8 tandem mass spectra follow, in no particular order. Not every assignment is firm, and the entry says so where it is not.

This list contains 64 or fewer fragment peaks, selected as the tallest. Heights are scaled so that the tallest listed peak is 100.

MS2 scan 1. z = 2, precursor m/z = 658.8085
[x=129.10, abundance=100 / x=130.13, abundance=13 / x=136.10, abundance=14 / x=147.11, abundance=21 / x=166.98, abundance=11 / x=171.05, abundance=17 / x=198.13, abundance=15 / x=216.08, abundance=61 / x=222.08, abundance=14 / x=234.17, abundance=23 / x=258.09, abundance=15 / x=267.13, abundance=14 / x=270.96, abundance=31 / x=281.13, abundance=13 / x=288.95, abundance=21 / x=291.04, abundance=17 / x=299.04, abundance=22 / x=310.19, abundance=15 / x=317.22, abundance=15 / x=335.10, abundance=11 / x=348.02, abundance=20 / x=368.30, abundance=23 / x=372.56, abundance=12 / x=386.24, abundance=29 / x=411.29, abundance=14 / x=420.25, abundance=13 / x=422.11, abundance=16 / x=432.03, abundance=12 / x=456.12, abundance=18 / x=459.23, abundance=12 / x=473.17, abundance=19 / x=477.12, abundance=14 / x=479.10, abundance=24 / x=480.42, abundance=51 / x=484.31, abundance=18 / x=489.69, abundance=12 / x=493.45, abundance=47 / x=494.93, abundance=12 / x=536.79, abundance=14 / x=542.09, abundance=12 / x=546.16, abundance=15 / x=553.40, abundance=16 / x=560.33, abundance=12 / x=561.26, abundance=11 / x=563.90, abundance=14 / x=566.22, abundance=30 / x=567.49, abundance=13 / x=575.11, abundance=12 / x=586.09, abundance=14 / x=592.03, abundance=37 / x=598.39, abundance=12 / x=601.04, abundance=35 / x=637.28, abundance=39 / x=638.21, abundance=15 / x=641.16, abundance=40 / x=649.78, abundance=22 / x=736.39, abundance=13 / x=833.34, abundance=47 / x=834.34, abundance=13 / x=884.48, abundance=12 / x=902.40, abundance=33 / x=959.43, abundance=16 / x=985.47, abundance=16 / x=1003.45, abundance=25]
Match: SKTS[+79.9663]PVASGSTSK
Probability correct: 90%
Error: +0.3 ppm
Protein: Centrosomal protein of 170 kDa (Cep170, Q6A065)
Peak labels: 129.10 [y1-H2O]; 147.11 [y1]; 198.13 [b2-H2O]; 216.08 [b2]; 234.17 [y2]; 299.04 [b3-H2O]; 317.22 [b3]; 335.10 [y3]; 386.24 [b4-H3PO4]; 422.11 [y4]; 456.12 [a4]; 479.10 [y5]; 493.45 [b11-H3PO4^2]; 566.22 [y6]; 637.28 [y7]; 638.21 [y7 13C]; 649.78 [p-H2O^2]; 736.39 [y8]; 833.34 [y9]; 834.34 [y9 13C]; 884.48 [b10-H3PO4]; 902.40 [y10-H3PO4]; 985.47 [b11-H3PO4]; 1003.45 [y11-H3PO4]

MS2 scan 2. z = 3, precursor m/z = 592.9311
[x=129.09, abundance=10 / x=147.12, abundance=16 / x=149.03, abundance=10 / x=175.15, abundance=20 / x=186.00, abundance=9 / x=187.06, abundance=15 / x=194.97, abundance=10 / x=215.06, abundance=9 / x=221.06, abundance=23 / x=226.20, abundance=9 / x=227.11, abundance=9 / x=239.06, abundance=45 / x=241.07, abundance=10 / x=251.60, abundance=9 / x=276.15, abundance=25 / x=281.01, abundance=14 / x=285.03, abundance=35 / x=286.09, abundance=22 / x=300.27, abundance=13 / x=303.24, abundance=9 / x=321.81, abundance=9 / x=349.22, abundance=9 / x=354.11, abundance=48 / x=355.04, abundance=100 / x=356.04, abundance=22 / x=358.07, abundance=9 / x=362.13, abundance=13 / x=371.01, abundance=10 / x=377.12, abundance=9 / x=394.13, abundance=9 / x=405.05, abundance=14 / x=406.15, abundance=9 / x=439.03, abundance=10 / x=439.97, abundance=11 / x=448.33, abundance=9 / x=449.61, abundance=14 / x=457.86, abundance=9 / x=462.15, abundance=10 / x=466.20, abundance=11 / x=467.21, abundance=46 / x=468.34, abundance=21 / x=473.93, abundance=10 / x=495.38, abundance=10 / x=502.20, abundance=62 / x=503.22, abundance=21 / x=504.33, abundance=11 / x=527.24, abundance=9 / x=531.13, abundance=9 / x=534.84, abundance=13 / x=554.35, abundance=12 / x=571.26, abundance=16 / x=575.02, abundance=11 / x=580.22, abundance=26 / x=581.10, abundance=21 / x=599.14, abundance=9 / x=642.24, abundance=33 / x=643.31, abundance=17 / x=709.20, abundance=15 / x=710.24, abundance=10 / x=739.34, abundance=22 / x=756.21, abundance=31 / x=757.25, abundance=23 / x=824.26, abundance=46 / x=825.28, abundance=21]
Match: THDILEDVNAS[+79.9663]PETR
Probability correct: 99%
Error: -0.7 ppm
Protein: Nuclear receptor coactivator 3 (Ncoa3, O09000)
Peak labels: 175.15 [y1]; 221.06 [b2-H2O]; 239.06 [b2]; 276.15 [y2]; 354.11 [b3]; 355.04 [b6^2]; 462.15 [b8^2]; 467.21 [b4]; 502.20 [y4]; 503.22 [y4 13C]; 534.84 [y9^2]; 571.26 [y5-H3PO4]; 580.22 [b5]; 599.14 [y10^2]; 642.24 [y6-H3PO4]; 643.31 [y6-H3PO4 13C]; 824.26 [b7]; 825.28 [b7 13C]

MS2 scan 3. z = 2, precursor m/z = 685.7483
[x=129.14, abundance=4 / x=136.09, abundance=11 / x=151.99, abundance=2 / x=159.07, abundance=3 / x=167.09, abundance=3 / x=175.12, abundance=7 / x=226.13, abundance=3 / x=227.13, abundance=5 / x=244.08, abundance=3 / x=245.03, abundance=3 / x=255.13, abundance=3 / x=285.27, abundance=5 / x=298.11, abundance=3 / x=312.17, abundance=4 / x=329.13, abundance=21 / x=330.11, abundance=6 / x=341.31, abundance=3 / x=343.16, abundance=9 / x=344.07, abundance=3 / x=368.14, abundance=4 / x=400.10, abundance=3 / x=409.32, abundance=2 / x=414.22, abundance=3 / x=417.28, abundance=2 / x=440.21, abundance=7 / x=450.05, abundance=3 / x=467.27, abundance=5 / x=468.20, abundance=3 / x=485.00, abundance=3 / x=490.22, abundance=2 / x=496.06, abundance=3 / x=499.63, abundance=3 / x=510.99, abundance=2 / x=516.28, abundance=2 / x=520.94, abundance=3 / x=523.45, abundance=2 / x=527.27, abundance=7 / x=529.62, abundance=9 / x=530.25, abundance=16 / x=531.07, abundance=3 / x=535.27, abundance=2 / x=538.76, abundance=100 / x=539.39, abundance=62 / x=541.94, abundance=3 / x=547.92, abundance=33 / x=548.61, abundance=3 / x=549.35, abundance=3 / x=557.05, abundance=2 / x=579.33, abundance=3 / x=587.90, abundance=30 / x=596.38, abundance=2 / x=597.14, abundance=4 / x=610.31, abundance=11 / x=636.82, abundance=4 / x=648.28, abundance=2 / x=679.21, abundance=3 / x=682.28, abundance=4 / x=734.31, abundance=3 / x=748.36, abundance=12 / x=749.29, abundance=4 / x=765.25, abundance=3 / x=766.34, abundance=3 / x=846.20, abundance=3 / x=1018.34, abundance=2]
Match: no reliable match

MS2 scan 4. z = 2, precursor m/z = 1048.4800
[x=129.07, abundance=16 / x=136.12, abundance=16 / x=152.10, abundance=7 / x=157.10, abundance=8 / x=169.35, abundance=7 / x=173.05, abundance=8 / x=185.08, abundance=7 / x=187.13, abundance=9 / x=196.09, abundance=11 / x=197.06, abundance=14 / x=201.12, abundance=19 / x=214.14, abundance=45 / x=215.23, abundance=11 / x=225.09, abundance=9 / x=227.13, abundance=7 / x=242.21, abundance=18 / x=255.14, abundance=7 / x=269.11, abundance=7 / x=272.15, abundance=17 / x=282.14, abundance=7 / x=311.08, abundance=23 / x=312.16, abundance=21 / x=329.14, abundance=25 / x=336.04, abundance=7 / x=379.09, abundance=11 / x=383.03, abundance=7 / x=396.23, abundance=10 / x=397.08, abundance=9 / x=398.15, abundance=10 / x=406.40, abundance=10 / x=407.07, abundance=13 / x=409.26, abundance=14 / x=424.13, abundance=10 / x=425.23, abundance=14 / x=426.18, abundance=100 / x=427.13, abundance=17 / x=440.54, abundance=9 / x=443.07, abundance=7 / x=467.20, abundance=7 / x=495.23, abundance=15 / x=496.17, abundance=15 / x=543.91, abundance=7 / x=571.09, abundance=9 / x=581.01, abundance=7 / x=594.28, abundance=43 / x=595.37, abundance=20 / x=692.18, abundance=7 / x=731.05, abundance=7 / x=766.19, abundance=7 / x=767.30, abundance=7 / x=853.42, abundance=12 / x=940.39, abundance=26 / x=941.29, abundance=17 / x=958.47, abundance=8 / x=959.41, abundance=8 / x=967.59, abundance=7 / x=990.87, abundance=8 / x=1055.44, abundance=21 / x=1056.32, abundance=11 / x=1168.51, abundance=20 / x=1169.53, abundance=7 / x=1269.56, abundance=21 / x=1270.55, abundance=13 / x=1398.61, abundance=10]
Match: QISLASETLDSSGDVS[+79.9663]PGPR
Probability correct: 99%
Error: -0.8 ppm
Protein: Rho guanine nucleotide exchange factor 40 (Arhgef40, Q3UPH7)
Peak labels: 157.10 [y1-H2O]; 214.14 [a2]; 225.09 [b2-NH3]; 242.21 [b2]; 255.14 [y2-NH3]; 272.15 [y2]; 311.08 [b3-H2O or y3-H2O]; 329.14 [y3 or b3]; 409.26 [y4-NH3]; 424.13 [b4-H2O]; 425.23 [b4-NH3]; 426.18 [y4]; 427.13 [y4 13C]; 495.23 [y5-H3PO4 or b5-H2O]; 496.17 [b5-NH3]; 594.28 [y6-H3PO4]; 595.37 [y6-H3PO4 13C]; 692.18 [y6]; 853.42 [y9-H3PO4]; 940.39 [y10-H3PO4]; 941.29 [y10-H3PO4 13C]; 1055.44 [y11-H3PO4]; 1056.32 [y11-H3PO4 13C]; 1168.51 [y12-H3PO4]; 1169.53 [y12-H3PO4 13C]; 1269.56 [y13-H3PO4]; 1270.55 [y13-H3PO4 13C]; 1398.61 [y14-H3PO4]

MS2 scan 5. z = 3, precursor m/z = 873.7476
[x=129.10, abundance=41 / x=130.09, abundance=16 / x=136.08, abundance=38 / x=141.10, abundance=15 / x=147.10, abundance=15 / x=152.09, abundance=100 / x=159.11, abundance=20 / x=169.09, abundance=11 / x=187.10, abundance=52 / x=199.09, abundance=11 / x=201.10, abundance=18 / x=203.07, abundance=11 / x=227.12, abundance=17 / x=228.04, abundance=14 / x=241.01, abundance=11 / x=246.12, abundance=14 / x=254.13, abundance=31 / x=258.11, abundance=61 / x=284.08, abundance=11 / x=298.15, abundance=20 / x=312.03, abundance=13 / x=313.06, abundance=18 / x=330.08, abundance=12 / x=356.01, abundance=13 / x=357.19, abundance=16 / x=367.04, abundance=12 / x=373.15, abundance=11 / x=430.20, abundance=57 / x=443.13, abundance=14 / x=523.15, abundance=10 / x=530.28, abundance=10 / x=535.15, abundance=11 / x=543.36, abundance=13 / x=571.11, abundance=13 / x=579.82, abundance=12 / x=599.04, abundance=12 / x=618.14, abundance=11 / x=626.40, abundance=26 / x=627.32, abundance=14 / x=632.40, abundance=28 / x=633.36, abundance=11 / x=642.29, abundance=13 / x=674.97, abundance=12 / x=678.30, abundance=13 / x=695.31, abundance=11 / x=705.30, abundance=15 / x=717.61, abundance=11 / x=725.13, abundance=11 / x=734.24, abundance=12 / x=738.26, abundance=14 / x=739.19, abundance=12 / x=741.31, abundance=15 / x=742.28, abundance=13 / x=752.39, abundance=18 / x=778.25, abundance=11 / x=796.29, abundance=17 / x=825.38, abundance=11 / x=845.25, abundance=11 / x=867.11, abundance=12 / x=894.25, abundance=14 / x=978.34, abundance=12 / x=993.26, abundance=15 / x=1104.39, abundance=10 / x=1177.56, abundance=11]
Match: unknown

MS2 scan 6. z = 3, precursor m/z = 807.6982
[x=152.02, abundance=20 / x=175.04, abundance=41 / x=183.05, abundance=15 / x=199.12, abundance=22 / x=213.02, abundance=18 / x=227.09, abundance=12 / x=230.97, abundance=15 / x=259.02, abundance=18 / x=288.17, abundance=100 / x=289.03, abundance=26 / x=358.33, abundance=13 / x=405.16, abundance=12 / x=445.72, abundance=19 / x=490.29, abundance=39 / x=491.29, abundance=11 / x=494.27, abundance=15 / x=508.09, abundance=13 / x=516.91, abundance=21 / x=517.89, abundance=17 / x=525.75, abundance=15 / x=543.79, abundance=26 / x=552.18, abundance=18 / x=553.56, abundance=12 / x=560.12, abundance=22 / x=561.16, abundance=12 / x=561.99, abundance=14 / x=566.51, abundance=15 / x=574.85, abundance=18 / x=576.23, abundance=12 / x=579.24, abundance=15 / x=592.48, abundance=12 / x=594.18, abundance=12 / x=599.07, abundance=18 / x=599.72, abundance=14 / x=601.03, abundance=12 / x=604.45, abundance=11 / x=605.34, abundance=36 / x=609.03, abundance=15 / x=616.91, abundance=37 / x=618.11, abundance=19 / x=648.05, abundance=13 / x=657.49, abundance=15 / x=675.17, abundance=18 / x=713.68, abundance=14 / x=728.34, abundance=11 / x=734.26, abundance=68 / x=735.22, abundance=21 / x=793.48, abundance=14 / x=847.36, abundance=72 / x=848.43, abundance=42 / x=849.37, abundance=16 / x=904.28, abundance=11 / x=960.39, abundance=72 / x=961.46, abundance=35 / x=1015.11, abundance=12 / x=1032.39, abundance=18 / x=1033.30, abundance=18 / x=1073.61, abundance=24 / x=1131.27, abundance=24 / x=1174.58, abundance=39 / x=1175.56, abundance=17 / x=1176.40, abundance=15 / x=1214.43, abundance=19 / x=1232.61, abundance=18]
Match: EEIS[+79.9663]DHENNVTILLEDSDLR
Probability correct: 99%
Error: -0.7 ppm
Protein: Transcriptional regulator ATRX (Atrx, Q61687)
Peak labels: 175.04 [y1]; 230.97 [a2]; 259.02 [b2]; 288.17 [y2]; 490.29 [y4]; 491.29 [y4 13C]; 525.75 [b9-H3PO4^2]; 574.85 [b9^2]; 605.34 [y5]; 675.17 [b11^2]; 734.26 [y6]; 735.22 [y6 13C]; 847.36 [y7]; 848.43 [y7 13C]; 960.39 [y8]; 961.46 [y8 13C]; 1073.61 [y9]; 1131.27 [b9-NH3]; 1174.58 [y10]; 1175.56 [y10 13C]

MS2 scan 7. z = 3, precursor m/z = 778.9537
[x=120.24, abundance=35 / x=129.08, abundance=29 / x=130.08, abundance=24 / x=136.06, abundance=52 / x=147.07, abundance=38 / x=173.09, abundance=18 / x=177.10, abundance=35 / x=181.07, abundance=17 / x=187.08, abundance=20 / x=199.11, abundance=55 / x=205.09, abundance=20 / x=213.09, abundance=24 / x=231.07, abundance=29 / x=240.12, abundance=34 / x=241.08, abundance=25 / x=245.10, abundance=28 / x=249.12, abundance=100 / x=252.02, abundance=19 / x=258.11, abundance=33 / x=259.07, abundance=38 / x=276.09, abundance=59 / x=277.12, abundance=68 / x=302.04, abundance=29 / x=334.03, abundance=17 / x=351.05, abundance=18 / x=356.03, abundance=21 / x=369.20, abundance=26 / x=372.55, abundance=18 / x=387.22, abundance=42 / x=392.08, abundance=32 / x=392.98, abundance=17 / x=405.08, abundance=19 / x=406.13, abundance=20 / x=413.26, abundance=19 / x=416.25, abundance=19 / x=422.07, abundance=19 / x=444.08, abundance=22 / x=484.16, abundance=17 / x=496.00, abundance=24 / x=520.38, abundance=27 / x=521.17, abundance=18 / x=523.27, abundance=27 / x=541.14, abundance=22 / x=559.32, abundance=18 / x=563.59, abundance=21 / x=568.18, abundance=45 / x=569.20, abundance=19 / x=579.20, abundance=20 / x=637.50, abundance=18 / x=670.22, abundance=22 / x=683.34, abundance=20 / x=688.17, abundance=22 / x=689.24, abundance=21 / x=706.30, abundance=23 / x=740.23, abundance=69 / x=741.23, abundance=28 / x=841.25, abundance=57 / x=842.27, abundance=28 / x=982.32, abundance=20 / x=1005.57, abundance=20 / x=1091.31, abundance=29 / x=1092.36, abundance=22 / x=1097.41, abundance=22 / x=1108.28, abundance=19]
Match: FEDEGAGFEESS[+79.9663]ETGDYEEK
Probability correct: 80%
Other contenders: FEDEGAGFEES[+79.9663]SETGDYEEK (prob. 15%)
Protein: Microtubule-associated protein 1B (Map1b, P14873)
Peak labels for the first candidate: 129.08 [y1-H2O]; 136.06 [immonium Y]; 147.07 [y1]; 249.12 [a2]; 258.11 [y2-H2O]; 259.07 [b2-H2O or y2-NH3]; 276.09 [y2]; 277.12 [b2]; 392.08 [b3]; 405.08 [y3]; 520.38 [y9-H3PO4^2]; 568.18 [y4]; 569.20 [y4 13C]; 683.34 [b12^2 or y5]; 688.17 [b7-H2O]; 706.30 [b7]; 740.23 [y6]; 741.23 [y6 13C]; 841.25 [y7]; 842.27 [y7 13C]; 982.32 [b9]

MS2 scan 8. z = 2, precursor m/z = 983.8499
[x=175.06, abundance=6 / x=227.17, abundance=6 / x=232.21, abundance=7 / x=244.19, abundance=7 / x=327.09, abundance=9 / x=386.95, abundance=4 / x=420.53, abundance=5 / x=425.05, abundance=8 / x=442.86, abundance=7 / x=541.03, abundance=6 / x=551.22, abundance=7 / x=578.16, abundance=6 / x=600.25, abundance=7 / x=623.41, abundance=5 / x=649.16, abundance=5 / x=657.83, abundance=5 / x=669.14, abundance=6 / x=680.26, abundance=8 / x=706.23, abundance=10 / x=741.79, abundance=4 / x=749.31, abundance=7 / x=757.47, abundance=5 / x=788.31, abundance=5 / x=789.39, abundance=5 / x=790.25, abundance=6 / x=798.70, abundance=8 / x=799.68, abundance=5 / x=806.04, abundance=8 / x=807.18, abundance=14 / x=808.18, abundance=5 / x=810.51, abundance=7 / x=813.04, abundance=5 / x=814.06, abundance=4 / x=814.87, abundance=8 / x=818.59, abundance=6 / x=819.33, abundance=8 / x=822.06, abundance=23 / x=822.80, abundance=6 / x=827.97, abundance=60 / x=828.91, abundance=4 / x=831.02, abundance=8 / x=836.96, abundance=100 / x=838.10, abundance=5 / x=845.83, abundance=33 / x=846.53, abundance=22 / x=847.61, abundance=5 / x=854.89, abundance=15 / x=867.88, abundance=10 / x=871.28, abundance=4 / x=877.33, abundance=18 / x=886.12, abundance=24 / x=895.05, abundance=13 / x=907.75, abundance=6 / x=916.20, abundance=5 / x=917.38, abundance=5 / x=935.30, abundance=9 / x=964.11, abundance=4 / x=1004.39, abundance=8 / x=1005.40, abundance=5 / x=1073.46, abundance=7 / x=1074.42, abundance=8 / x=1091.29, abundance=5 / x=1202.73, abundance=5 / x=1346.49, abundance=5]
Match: SRT[+79.9663]GS[+79.9663]ES[+79.9663]SQTGASATSGR
Probability correct: 30%
Other contenders: SRT[+79.9663]GS[+79.9663]ESS[+79.9663]QTGASATSGR (prob. 25%); SRT[+79.9663]GSES[+79.9663]S[+79.9663]QTGASATSGR (prob. 20%); SRTGS[+79.9663]ES[+79.9663]S[+79.9663]QTGASATSGR (prob. 5%)
Peak labels for the first candidate: 175.06 [y1]; 227.17 [b2-NH3]; 232.21 [y2]; 244.19 [b2]; 327.09 [b3-H3PO4]; 425.05 [b3]; 551.22 [b5-H3PO4]; 578.16 [y6]; 680.26 [b6-H3PO4]; 706.23 [y8]; 789.39 [y9-H2O]; 790.25 [y9-NH3]; 807.18 [y9]; 808.18 [y9 13C]; 819.33 [b16-H3PO4^2]; 917.38 [y10-H2O]; 935.30 [y10]; 1004.39 [y11-H2O]; 1091.29 [y12-H3PO4]

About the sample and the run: The sample analysed here came from Mus musculus. Instrument of acquisition: Orbitrap Fusion Lumos. Fragment masses are of low resolution, good to about 0.5 m/z.